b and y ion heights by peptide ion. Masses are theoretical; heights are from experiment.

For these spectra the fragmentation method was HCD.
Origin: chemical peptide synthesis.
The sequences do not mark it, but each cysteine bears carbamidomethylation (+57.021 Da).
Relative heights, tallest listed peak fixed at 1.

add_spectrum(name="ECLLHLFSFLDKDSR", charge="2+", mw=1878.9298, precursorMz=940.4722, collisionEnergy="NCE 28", data=[(175.1190, 0.167, "y1"), (262.1510, 1.000, "y2"), (290.0805, 0.167, "b2"), (403.1646, 0.333, "b3"), (505.2729, 0.500, "y4"), (516.2487, 0.167, "b4"), (653.3076, 0.500, "b5"), (682.8515, 0.667, "y11++"), (739.3936, 0.333, "y12++"), (766.3916, 0.667, "b6"), (913.4600, 0.167, "b7"), (967.4843, 0.500, "y8"), (1114.5527, 0.833, "y9"), (1227.6368, 0.833, "y10"), (1260.6445, 0.167, "b10"), (1364.6957, 0.667, "y11"), (1618.7933, 0.333, "b13")])

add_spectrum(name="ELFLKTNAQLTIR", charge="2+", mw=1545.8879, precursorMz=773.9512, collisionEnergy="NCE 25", data=[(243.1339, 0.286, "b2"), (390.2024, 0.428, "b3"), (522.8116, 0.286, "y9++"), (579.3537, 0.286, "y10++"), (652.8879, 0.571, "y11++"), (815.4734, 0.143, "y7"), (916.5211, 1.000, "y8"), (917.5091, 0.286, "b8"), (1044.6160, 0.571, "y9")])

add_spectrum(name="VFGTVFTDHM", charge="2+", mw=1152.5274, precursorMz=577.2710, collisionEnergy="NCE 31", data=[(150.0583, 0.030, "y1"), (247.1441, 0.370, "b2"), (287.1172, 0.220, "y2"), (304.1656, 0.090, "b3"), (402.1442, 0.090, "y3"), (405.2133, 0.080, "b4"), (425.6918, 0.010, "y7++"), (503.1919, 0.150, "y4"), (504.2816, 0.010, "b5"), (527.7368, 0.030, "y9++"), (650.2603, 0.400, "y5"), (749.3287, 0.240, "y6"), (850.3763, 0.120, "y7"), (907.3978, 1.000, "y8"), (1054.4662, 0.220, "y9")])

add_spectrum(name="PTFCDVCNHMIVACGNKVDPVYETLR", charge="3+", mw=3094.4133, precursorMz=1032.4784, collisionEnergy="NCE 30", data=[(175.1190, 0.081, "y1"), (199.1077, 0.108, "b2"), (389.2507, 0.054, "y3"), (506.2068, 0.054, "b4"), (566.2209, 0.108, "b9++"), (621.2337, 0.135, "b5"), (631.7412, 0.135, "b10++"), (681.3566, 0.054, "y5"), (688.2832, 0.108, "b11++"), (720.3021, 0.081, "b6"), (737.8174, 0.081, "b12++"), (773.3360, 0.054, "b13++"), (775.8852, 0.081, "y13++"), (811.4037, 0.108, "y14++"), (860.9380, 0.135, "y15++"), (877.4778, 1.000, "y7"), (917.4800, 0.081, "y16++"), (983.0002, 0.081, "y17++"), (992.5048, 0.378, "y8"), (1002.9310, 0.081, "b17++"), (1051.5297, 0.081, "y18++"), (1091.5731, 0.297, "y9"), (1108.5511, 0.081, "y19++"), (1109.9786, 0.216, "b19++"), (1131.4346, 0.054, "b9"), (1188.5665, 0.189, "y20++"), (1219.6681, 0.054, "y10"), (1238.1007, 0.108, "y21++"), (1295.6141, 0.108, "y22++"), (1375.6295, 0.189, "y23++"), (1390.7325, 0.081, "y12"), (1449.1637, 0.081, "y24++"), (1474.6276, 0.054, "b12"), (1545.6647, 0.054, "b13"), (1550.7632, 0.054, "y13"), (1621.8003, 0.081, "y14")])

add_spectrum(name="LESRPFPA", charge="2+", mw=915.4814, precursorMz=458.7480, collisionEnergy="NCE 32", data=[(187.1077, 0.690, "y2"), (243.1339, 0.180, "b2"), (243.6372, 0.020, "b4++"), (292.1635, 0.030, "b5++"), (334.1761, 0.020, "y3"), (365.6978, 0.040, "b6++"), (414.2242, 0.030, "b7++"), (431.2289, 0.020, "y4"), (486.2671, 0.100, "b4"), (583.3198, 0.050, "b5"), (587.3300, 0.030, "y5"), (674.3621, 1.000, "y6"), (730.3882, 0.600, "b6"), (803.4046, 0.570, "y7")])

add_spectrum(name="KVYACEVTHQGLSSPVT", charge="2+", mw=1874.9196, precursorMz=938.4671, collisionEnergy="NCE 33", data=[(110.0706, 0.130, "immonium H"), (120.0655, 0.058, "y1"), (219.1339, 0.159, "y2"), (228.1707, 0.246, "b2"), (316.1867, 1.000, "y3"), (391.2340, 0.188, "b3"), (403.2187, 0.203, "y4"), (462.2711, 0.072, "b4"), (544.7633, 0.101, "b9++"), (608.7926, 0.203, "b10++"), (637.3033, 0.594, "b11++"), (693.8453, 0.232, "b12++"), (737.3614, 0.145, "b13++"), (751.3444, 0.159, "b6"), (780.8774, 0.130, "b14++"), (788.4149, 0.101, "y8"), (829.4037, 0.130, "b15++"), (850.4128, 0.203, "b7"), (878.9380, 0.116, "b16++"), (951.4604, 0.101, "b8"), (1026.5215, 0.087, "y10"), (1088.5193, 0.261, "b9"), (1216.5779, 0.174, "b10"), (1386.6835, 0.130, "b12")])

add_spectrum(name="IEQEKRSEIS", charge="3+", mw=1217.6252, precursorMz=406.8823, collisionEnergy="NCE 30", data=[(106.0499, 0.510, "y1"), (219.1339, 0.100, "y2"), (243.1339, 0.230, "b2"), (360.2060, 0.030, "y6++"), (371.1925, 0.090, "b3"), (424.7273, 0.060, "y7++"), (435.2086, 0.230, "y4"), (436.2352, 0.050, "b7++"), (488.7565, 0.150, "y8++"), (500.2351, 0.010, "b4"), (500.7565, 0.450, "b8++"), (553.2778, 1.000, "y9++"), (557.2986, 0.060, "b9++"), (591.3097, 0.090, "y5"), (719.4046, 0.130, "y6"), (848.4472, 0.170, "y7"), (871.4632, 0.100, "b7"), (1000.5058, 0.120, "b8")])

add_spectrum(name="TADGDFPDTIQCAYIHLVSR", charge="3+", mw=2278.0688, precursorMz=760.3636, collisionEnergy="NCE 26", data=[(173.0921, 0.240, "b2"), (175.1190, 0.010, "y1"), (262.1510, 0.050, "y2"), (288.1190, 0.100, "b3"), (306.1848, 0.010, "y5++"), (345.1405, 0.020, "b4"), (361.2194, 0.040, "y3"), (460.1674, 0.100, "b5"), (474.3035, 0.040, "y4"), (559.7924, 0.020, "y9++"), (611.3624, 0.110, "y5"), (623.8217, 0.030, "y10++"), (680.3637, 0.030, "y11++"), (724.4464, 0.060, "y6"), (730.8876, 0.090, "y12++"), (788.4011, 0.050, "y13++"), (836.9274, 1.000, "y14++"), (887.5098, 0.060, "y7"), (910.4616, 0.280, "y15++"), (958.5469, 0.040, "y8"), (967.9751, 0.060, "y16++"), (996.4858, 0.140, "y17++"), (1053.9993, 0.330, "y18++"), (1089.5178, 0.020, "y19++"), (1118.5775, 0.080, "y9"), (1246.6361, 0.080, "y10"), (1359.7202, 0.010, "y11"), (1672.8475, 0.010, "y14")])

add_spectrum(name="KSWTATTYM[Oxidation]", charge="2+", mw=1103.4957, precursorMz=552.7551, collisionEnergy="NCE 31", data=[(166.0532, 1.000, "y1"), (216.1343, 0.020, "b2"), (329.1166, 0.400, "y2"), (402.2136, 0.040, "b3"), (430.1642, 0.070, "y3"), (503.2613, 0.040, "b4"), (531.2119, 0.050, "y4"), (574.2984, 0.060, "b5"), (675.3461, 0.060, "b6"), (776.3937, 0.120, "b7"), (939.4570, 0.130, "b8")])

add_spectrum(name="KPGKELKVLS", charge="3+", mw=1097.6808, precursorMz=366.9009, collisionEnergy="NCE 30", data=[(106.0499, 1.000, "y1"), (219.1339, 0.339, "y2"), (226.1550, 0.161, "b2"), (283.1765, 0.375, "b3"), (318.2024, 0.036, "y3"), (327.2027, 0.196, "b6++"), (391.2502, 0.161, "b7++"), (408.7631, 0.071, "y7++"), (411.2714, 0.125, "b4"), (437.2738, 0.161, "y8++"), (440.7844, 0.250, "b8++"), (446.2973, 0.161, "y4"), (485.8002, 0.929, "y9++"), (540.3140, 0.036, "b5"), (559.3813, 0.143, "y5"), (653.3981, 0.429, "b6"), (688.4240, 0.089, "y6"), (781.4930, 0.089, "b7"), (816.5189, 0.036, "y7"), (873.5404, 0.125, "y8"), (880.5615, 0.036, "b8")])

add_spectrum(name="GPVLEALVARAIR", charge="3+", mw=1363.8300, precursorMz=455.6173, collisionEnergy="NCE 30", data=[(155.0815, 0.320, "b2"), (175.1190, 0.060, "y1"), (254.1499, 0.110, "b3"), (343.2270, 0.020, "y6++"), (367.2340, 0.010, "b4"), (399.7690, 0.030, "y7++"), (435.2876, 0.230, "y8++"), (499.8089, 0.500, "y9++"), (556.3510, 1.000, "y10++"), (605.8851, 0.530, "y11++")])

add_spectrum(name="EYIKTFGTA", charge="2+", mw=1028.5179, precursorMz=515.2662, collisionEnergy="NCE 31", data=[(191.1026, 0.550, "y2"), (248.1241, 0.080, "y3"), (293.1132, 0.340, "b2"), (496.2402, 0.080, "y5"), (624.3351, 1.000, "y6"), (635.3399, 0.080, "b5"), (737.4192, 0.680, "y7"), (839.4298, 0.110, "b7")])